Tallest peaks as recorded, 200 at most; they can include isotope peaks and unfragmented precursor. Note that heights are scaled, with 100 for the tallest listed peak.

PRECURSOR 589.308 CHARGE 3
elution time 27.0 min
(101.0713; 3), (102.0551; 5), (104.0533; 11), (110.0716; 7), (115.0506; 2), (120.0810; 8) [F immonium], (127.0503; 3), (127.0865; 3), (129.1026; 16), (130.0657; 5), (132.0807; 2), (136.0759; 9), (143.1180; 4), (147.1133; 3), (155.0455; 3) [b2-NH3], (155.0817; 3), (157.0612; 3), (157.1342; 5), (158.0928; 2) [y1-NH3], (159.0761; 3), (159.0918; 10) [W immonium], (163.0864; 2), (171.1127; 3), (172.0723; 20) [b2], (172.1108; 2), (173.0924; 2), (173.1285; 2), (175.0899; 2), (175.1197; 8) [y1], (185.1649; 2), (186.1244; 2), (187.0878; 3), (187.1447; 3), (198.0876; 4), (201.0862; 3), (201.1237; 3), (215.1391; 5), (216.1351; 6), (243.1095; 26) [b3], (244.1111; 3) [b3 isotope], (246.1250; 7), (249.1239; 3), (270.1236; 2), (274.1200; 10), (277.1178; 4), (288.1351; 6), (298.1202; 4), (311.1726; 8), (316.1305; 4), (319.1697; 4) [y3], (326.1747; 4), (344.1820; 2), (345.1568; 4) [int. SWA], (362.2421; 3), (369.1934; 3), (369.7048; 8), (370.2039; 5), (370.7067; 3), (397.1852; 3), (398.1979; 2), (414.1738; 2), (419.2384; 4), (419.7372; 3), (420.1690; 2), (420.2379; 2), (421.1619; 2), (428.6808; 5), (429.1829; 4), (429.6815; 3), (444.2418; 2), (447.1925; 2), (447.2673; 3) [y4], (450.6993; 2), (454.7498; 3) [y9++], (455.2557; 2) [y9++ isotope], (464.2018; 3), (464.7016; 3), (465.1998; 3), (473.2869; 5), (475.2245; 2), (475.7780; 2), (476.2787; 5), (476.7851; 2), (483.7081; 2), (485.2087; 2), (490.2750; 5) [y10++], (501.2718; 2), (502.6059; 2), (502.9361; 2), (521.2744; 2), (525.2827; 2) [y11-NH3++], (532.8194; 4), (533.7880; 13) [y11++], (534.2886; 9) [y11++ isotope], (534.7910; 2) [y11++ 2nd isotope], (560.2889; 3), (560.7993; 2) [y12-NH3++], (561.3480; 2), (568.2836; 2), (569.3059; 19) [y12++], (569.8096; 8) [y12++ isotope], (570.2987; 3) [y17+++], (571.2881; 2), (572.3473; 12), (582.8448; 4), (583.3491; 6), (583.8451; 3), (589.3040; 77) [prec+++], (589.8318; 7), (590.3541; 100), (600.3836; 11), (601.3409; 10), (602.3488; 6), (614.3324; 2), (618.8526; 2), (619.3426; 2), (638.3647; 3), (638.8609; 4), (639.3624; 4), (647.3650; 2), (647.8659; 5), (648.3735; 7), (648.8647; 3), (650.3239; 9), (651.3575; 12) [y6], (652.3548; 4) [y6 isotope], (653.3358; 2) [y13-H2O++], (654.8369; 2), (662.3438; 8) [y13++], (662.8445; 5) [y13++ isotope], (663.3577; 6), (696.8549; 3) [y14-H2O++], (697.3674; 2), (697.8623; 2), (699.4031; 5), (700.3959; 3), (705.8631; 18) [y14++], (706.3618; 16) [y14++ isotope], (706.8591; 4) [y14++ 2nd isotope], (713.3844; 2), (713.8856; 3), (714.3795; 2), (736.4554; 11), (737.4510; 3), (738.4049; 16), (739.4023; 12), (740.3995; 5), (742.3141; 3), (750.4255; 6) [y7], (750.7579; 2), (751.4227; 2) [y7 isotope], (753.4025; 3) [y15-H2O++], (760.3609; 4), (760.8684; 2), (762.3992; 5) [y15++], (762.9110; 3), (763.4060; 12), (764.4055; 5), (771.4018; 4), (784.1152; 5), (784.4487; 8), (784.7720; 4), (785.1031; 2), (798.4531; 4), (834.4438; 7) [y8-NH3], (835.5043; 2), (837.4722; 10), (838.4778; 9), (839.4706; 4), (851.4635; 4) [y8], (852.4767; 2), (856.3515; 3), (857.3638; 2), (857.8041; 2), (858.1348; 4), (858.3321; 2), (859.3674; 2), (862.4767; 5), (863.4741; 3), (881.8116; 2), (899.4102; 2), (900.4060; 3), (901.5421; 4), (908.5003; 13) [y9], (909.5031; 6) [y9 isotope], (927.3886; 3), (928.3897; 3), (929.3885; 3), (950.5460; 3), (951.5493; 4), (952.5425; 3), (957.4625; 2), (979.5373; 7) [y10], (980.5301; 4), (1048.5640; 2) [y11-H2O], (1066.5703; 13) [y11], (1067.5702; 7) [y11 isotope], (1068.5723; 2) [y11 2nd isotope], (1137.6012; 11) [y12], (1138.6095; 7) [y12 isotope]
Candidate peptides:
- GNAISWASAGTVGFKGSR: 99%
PTMs: none
Calculated monoisotopic mass: 1764.8907 Da
Share of listed intensity explained: 36%
Observed mass: 1764.902 Da
Residues whose order the peaks leave open: G13-F14, G16-S17

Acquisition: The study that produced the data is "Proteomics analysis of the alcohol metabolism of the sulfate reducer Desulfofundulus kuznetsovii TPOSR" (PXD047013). Origin (species): Desulfofundulus sp. TPOSR. Sample details: strain: TPOSR (DSM 110707); genome: GCF_011393055.1; material: cells; treatment: lactate (20 mM) as electron donor; time: mid-exponential phase. Peptides were generated by digestion with trypsin. Instrument = Orbitrap Exploris 480; fragmentation = HCD.